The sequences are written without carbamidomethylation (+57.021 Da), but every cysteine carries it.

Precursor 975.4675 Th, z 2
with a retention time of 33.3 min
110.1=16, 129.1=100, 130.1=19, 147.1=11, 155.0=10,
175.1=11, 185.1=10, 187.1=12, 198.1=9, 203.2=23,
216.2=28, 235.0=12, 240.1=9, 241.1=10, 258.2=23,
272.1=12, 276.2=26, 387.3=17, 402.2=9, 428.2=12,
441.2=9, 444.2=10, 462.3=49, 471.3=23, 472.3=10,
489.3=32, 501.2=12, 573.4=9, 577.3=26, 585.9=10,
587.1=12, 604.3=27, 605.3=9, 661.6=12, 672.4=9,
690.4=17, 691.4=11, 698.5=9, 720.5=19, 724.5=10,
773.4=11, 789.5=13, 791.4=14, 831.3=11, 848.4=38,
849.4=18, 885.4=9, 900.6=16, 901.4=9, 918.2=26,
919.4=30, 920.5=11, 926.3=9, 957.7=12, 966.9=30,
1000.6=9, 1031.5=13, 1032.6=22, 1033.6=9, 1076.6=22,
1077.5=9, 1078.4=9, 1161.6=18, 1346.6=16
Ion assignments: 129.1 = y1-H2O+, 462.3 = y4+, 848.4 = y8+, 489.3 = b5+, 966.9 = precursor-H2O++, 919.4 = y9+, 604.3 = b6+, 577.3 = y5+, 276.2 = y2+, 918.2 = y18++, 203.2 = b2+, 258.2 = y2-H2O+, 471.3 = b5-H2O+, 1032.6 = y10+, 1161.6 = y11+, 849.4 = y8+ isotope, 690.4 = y6+, 1346.6 = y13+, 791.4 = y7+, 1031.5 = b10+, 789.5 = b8+, 272.1 = b3-H2O+, 773.4 = y7-H2O+ or b16++, 147.1 = y1+, 175.1 = a2+, 920.5 = y9+ isotope, 444.2 = y4-H2O+, 185.1 = b2-H2O+, 605.3 = b6+ isotope, 1033.6 = y10+ isotope
Proposed sequence: DSSKADGKELAGTLDGEEK [99%]
Mods: none
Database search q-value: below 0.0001
From protein: Pre-B-cell leukemia transcription factor-interacting protein 1 (Pbxip1, Q3TVI8)
Neutral mass: 1948.920 Da

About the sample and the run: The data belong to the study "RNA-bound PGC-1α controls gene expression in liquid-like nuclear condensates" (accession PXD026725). Taxon: Mus musculus. The digest was prepared with trypsin. The fragment scans are low resolution (about ±0.5 m/z).